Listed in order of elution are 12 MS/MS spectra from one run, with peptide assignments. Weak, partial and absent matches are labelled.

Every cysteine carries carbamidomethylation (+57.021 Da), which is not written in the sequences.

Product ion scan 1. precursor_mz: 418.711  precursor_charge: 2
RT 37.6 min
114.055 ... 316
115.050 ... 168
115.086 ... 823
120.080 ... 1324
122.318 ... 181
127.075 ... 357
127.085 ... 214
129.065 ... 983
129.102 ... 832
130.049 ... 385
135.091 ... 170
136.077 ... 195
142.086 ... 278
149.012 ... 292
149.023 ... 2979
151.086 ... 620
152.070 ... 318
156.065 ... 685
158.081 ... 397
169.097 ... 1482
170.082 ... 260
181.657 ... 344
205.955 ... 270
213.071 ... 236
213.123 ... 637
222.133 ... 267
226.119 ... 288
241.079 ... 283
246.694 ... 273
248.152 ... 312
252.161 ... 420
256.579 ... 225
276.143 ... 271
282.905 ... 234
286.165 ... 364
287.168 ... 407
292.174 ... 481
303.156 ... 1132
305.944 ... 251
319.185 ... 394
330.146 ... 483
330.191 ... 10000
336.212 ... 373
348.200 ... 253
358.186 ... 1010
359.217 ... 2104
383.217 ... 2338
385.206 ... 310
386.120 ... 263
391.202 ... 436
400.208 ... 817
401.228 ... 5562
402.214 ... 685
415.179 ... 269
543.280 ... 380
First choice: unidentified

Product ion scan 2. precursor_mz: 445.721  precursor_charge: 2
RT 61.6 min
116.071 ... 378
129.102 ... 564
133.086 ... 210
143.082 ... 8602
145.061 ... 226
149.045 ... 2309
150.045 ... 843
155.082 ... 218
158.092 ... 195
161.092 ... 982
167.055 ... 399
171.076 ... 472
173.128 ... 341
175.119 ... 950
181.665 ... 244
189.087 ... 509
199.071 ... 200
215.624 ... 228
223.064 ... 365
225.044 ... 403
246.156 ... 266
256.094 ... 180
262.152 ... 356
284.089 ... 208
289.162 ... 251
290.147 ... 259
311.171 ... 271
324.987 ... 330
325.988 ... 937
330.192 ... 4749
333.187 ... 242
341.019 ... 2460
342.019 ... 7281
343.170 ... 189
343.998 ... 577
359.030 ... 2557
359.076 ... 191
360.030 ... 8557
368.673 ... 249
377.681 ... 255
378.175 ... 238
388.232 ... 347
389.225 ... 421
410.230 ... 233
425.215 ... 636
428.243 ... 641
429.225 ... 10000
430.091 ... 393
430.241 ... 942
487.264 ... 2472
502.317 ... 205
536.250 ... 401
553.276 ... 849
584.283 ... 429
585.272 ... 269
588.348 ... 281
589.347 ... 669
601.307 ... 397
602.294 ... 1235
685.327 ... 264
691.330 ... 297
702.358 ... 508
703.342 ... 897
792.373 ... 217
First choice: TSTNGPSAR
Assignment confidence: good, 90%
What each peak is: 158.09 y1-NH3, 161.09 a2, 171.08 b2-H2O, 175.12 y1, 189.09 b2, 215.62 y4++, 246.16 y2, 333.19 y3, 343.17 y7-NH3++, 430.24 y4, 487.26 y5, 584.28 y6-NH3, 601.31 y6, 685.33 y7-NH3, 702.36 y7

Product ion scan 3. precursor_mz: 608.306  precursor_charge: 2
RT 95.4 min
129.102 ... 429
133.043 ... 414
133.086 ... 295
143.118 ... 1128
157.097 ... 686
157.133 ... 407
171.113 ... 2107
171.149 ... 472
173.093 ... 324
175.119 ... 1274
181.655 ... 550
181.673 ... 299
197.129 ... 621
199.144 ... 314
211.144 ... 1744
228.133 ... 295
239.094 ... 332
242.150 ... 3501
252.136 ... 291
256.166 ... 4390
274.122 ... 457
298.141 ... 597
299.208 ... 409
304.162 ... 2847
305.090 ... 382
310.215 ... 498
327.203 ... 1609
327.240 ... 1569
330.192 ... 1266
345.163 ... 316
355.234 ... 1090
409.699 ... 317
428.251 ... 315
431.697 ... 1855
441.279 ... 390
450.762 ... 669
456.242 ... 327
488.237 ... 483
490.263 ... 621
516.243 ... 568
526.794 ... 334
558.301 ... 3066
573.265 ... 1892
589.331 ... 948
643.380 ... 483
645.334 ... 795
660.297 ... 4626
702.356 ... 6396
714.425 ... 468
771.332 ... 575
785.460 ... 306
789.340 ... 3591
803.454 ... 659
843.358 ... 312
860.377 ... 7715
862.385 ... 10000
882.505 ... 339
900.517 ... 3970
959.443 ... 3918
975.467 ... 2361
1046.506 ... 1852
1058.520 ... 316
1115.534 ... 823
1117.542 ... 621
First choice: none found
Part of the spectrum fits: VGVVAESGPDER [z=2] - 157.10 b2, 175.12 y1, 256.17 b3, 304.16 y2, 355.23 b4, 516.24 y4, 573.27 y5, 660.30 y6, 789.34 y7, 860.38 y8, 959.44 y9, 1115.53 y11

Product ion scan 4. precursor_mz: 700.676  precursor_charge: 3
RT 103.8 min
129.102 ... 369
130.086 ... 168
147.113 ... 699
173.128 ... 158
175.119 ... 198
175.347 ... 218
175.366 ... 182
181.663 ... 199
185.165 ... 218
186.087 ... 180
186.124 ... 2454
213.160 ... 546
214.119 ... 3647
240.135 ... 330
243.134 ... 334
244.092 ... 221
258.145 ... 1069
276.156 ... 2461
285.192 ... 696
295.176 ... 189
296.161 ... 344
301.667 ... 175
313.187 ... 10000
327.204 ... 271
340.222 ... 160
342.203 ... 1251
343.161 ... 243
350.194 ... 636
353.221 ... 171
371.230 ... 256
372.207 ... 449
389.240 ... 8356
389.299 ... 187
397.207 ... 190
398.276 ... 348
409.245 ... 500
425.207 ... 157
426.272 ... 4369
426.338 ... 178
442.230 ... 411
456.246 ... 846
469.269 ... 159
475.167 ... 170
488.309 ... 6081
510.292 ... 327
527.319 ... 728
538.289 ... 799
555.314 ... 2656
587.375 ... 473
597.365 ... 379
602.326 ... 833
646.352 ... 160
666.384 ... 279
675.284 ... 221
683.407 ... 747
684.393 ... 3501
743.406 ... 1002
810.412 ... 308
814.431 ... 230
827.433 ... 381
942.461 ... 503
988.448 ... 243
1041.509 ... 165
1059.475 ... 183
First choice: VTTDEEIAEAVDQPPQTTR
Assignment confidence: good, 90%
What each peak is: 173.13 a2, 175.12 y1, 301.67 y5++, 350.19 y6++, 602.33 y5, 675.28 b6, 810.41 y7-NH3, 827.43 y7, 942.46 y8, 988.45 b9, 1059.48 b10

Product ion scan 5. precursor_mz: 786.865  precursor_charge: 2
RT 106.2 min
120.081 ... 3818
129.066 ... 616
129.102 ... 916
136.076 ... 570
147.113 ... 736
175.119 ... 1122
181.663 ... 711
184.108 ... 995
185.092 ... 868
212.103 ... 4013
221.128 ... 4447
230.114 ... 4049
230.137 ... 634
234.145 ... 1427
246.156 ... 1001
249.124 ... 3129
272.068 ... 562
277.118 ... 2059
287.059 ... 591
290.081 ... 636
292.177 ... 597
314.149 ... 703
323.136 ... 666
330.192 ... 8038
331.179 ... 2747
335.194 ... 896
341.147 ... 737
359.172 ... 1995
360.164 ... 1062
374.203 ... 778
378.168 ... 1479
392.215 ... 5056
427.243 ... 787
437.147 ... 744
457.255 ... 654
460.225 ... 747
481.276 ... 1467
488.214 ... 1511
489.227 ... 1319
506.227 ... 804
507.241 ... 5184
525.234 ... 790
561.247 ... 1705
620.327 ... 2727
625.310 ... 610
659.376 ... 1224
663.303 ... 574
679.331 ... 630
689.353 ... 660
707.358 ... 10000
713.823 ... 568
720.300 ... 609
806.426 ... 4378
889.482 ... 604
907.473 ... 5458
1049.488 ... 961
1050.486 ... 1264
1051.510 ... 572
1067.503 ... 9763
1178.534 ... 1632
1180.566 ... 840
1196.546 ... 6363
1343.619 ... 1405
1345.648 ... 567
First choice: GATFECTVSIDGTSK
Assignment confidence: firm, 99%
What each peak is: 120.08 immonium F, 129.07 b2, 129.10 y1-H2O, 147.11 y1, 212.10 b3-H2O, 221.13 internal-TF-CO, 230.11 b3, 234.15 y2, 249.12 internal-TF, 272.07 internal-EC-H2O, 277.12 internal-FE, 290.08 internal-EC, 335.19 y3, 359.17 b4-H2O, 374.20 y4-H2O, 378.17 internal-TFE, 392.22 y4, 437.15 internal-FEC, 488.21 b5-H2O, 489.23 y5-H2O, 506.23 b5, 507.24 y5, 620.33 y6, 663.30 y12-H2O++, 689.35 y7-H2O, 707.36 y7, 713.82 y13-H2O++, 806.43 y8, 907.47 y9, 1049.49 y10-H2O, 1050.49 y10-NH3, 1067.50 y10, 1178.53 y11-H2O, 1196.55 y11, 1343.62 y12

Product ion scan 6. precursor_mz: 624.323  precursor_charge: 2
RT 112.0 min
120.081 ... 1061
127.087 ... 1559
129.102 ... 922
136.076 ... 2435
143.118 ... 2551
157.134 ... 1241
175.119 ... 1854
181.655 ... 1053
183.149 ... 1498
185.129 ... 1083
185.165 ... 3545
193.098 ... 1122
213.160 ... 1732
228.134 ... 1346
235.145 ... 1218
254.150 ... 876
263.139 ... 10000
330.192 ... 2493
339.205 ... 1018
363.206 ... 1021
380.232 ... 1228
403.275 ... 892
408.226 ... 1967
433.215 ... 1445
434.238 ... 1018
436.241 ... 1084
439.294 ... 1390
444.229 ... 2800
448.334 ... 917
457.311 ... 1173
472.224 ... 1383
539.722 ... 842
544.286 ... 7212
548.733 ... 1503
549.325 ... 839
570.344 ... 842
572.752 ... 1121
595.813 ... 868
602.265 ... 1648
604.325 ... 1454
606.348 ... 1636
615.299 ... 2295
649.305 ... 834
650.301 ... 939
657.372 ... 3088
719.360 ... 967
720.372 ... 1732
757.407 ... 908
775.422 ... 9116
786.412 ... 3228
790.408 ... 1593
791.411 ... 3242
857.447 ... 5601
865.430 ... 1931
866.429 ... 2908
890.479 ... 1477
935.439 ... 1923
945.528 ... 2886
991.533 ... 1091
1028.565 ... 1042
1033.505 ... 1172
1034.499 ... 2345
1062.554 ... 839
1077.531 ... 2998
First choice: GIGYAELPASNR
Assignment confidence: firm, 99%
What each peak is: 136.08 immonium Y, 143.12 a2, 175.12 y1, 228.13 b3, 444.23 b5-H2O, 544.29 y5, 595.81 y11++, 657.37 y6, 786.41 y7, 857.45 y8, 1077.53 y10
Apparently also in the isolation window: GPM(+15.99)GLPELTSTK [z=2] - 436.24 y4, 472.22 b5, 549.33 y5, 775.42 y7, 945.53 y9

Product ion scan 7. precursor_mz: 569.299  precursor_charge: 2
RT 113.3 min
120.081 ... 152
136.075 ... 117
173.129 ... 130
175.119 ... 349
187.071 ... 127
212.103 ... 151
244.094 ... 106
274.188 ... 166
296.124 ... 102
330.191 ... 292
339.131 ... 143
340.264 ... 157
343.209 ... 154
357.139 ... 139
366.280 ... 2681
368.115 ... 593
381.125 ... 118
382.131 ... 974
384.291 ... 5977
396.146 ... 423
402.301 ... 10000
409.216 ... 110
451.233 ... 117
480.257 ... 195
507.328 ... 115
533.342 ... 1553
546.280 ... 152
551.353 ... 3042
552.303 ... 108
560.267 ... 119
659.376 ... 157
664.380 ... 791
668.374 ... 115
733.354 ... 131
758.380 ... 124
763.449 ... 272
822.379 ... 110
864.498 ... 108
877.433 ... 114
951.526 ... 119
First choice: ADSTVLAAAYR
Assignment confidence: good, 90%
What each peak is: 136.08 immonium Y, 175.12 y1, 187.07 b2, 357.14 b4-H2O, 409.22 y3, 480.26 y4, 664.38 y6, 763.45 y7, 864.50 y8, 951.53 y9

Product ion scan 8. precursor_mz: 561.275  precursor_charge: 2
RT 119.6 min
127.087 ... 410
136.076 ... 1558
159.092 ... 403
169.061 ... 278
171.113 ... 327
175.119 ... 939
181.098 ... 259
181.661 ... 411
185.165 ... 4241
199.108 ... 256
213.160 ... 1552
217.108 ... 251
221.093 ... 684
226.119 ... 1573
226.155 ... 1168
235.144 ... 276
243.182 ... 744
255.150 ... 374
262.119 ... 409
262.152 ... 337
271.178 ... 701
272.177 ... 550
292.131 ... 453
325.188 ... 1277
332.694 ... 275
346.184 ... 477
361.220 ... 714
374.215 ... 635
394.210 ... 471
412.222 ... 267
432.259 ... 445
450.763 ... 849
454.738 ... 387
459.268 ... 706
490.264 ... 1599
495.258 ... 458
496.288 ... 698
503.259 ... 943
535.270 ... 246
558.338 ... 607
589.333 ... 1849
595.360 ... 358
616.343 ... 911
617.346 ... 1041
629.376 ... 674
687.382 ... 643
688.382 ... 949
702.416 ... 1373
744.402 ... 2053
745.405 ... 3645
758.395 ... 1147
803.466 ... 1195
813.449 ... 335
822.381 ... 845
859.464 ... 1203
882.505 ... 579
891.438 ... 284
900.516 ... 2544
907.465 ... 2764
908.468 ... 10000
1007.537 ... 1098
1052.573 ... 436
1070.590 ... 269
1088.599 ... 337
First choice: WLSAEAM(+15.99)AAR
Assignment confidence: good, 90%
What each peak is: 159.09 immonium W, 175.12 y1, 272.18 a2, 535.27 y5, 822.38 y8
Apparently also in the isolation window: IVYGALEQAR [z=2] - 213.16 b2, 374.22 y3, 503.26 y4, 616.34 y5, 687.38 y6, 744.40 y7, 907.47 y8

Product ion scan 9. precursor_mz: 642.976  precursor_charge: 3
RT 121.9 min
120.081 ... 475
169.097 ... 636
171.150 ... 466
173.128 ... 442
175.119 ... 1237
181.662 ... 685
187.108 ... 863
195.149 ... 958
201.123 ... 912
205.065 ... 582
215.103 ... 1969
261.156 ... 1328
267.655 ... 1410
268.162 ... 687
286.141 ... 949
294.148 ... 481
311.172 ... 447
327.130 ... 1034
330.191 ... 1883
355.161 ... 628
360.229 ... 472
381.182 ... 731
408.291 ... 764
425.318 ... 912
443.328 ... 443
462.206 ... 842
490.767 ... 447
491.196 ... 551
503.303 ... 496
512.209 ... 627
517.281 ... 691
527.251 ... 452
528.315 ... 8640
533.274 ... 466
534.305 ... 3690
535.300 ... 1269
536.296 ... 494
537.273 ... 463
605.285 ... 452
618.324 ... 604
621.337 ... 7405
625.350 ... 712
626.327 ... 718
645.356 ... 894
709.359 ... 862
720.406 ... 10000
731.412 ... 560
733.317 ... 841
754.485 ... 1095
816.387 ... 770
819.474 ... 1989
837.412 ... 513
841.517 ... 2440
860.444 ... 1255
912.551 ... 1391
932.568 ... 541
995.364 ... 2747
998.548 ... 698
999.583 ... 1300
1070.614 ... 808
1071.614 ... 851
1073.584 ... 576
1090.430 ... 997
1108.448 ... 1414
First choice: GM(+15.99)SGLEDSSDLVVSPYVR
Assignment confidence: good, 90%
What each peak is: 169.10 internal-VS-H2O, 175.12 y1, 187.11 internal-VS, 205.07 b2, 267.66 y4++, 311.17 y5++, 462.21 b5, 517.28 y4-NH3, 527.25 b6-CH4SO, 534.31 y4, 621.34 y5, 720.41 y6, 819.47 y7, 995.36 b10, 1090.43 b11-H2O, 1108.45 b11
Apparently also in the isolation window: VDASASLIPAVNK [z=2] - 215.10 b2, 261.16 y2, 286.14 b3, 528.32 y5, 754.49 y7, 841.52 y8, 912.55 y9, 999.58 y10

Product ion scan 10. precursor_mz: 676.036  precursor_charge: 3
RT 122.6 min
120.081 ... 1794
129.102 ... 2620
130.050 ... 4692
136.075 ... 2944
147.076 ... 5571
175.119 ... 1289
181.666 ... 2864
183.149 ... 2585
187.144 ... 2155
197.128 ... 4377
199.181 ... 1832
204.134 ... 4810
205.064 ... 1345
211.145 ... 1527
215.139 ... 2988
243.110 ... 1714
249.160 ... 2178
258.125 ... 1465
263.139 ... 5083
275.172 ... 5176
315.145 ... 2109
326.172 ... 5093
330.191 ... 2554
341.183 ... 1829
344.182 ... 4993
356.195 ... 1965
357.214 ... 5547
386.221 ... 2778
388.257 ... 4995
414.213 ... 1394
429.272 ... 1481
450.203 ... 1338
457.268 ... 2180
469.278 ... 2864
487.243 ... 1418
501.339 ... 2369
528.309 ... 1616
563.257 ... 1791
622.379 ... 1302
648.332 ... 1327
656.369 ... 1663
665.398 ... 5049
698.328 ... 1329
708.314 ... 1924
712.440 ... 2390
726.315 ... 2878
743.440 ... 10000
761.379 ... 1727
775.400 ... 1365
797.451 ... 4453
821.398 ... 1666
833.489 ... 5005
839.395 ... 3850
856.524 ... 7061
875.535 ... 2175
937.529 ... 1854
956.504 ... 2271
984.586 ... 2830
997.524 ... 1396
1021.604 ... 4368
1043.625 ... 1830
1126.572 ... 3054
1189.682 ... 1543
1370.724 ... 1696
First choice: LTEIAQSGNQQINQILAGK
Assignment confidence: firm, 99%
What each peak is: 129.10 y1-H2O, 187.14 a2, 197.13 b2-H2O, 204.13 y2, 215.14 b2, 275.17 y3, 326.17 b3-H2O, 344.18 b3, 356.20 internal-QIN, 388.26 y4, 429.27 a4, 457.27 b4, 469.28 internal-INQI, 501.34 y5, 528.31 b5, 656.37 b6, 743.44 y7, 856.52 y8, 984.59 y9, 1370.72 y13

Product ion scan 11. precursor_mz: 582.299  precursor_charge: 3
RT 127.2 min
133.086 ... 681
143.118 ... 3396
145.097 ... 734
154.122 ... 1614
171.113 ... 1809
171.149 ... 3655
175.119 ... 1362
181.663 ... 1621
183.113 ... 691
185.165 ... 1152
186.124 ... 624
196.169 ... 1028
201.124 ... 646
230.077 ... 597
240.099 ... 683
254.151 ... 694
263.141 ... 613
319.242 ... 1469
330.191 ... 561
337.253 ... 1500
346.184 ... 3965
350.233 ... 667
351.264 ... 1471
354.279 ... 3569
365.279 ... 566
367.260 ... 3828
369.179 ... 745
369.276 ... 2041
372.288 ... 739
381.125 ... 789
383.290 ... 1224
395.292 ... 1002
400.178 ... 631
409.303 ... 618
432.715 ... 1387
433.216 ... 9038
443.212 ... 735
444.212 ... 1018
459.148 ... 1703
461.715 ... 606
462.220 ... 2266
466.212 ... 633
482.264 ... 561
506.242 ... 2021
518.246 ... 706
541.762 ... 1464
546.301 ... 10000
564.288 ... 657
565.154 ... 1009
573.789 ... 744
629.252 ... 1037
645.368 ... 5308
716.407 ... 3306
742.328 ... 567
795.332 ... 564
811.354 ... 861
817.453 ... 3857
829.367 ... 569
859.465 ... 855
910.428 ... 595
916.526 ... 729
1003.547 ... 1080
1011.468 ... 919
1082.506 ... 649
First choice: AVNDNDLSVTAVLSGNR
Assignment confidence: firm, 99%
What each peak is: 143.12 a2, 171.11 b2, 175.12 y1, 183.11 internal-LS-H2O, 201.12 internal-LS, 230.08 internal-ND, 346.18 y3, 400.18 b4, 433.22 y4, 459.15 internal-NDND, 546.30 y5, 629.25 b6, 645.37 y6, 716.41 y7, 742.33 b7, 811.35 b8-H2O, 817.45 y8, 829.37 b8, 910.43 b9-H2O, 916.53 y9, 1003.55 y10, 1011.47 b10-H2O, 1082.51 b11-H2O

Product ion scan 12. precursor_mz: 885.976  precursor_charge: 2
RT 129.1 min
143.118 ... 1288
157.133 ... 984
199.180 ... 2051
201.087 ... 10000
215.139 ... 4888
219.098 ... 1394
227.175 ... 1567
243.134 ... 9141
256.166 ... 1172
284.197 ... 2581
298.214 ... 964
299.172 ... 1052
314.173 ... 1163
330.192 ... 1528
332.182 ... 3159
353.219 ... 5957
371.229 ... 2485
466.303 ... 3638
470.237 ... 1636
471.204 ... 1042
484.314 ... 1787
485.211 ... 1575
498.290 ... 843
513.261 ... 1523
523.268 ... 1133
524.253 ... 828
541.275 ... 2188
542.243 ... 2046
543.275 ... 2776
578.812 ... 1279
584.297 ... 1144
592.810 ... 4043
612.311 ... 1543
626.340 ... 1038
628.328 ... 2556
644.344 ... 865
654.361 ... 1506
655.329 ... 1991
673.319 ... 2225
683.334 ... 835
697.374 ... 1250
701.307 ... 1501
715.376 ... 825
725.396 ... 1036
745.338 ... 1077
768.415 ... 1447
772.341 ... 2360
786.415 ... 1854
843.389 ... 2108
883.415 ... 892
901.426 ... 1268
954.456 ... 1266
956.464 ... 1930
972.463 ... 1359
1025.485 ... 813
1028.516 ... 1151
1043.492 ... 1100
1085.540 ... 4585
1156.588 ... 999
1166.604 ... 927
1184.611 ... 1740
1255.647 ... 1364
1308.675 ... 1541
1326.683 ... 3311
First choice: GLISICAAGGQGVAAILEA
Assignment confidence: firm, 99%
What each peak is: 143.12 a2, 199.18 internal-LI-CO, 201.09 y2-H2O, 215.14 internal-LE-CO, 219.10 y2, 227.18 internal-LI, 243.13 internal-LE, 256.17 internal-AAI, 284.20 b3, 298.21 internal-AIL, 299.17 internal-GVAA, 314.17 y3-H2O, 332.18 y3, 353.22 b4-H2O, 371.23 b4, 466.30 b5-H2O, 484.31 b5, 498.29 y5-H2O, 644.34 b6, 697.37 b7-H2O, 715.38 b7, 768.42 b8-H2O, 786.42 b8, 1028.52 b11, 1085.54 b12, 1166.60 b13-H2O, 1184.61 b13, 1255.65 b14, 1308.68 b15-H2O, 1326.68 b15

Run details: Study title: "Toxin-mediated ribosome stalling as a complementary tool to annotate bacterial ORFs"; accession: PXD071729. Sample organism: Mycobacterium tuberculosis H37Rv. Digestion: trypsin. Instrument used: Orbitrap Eclipse.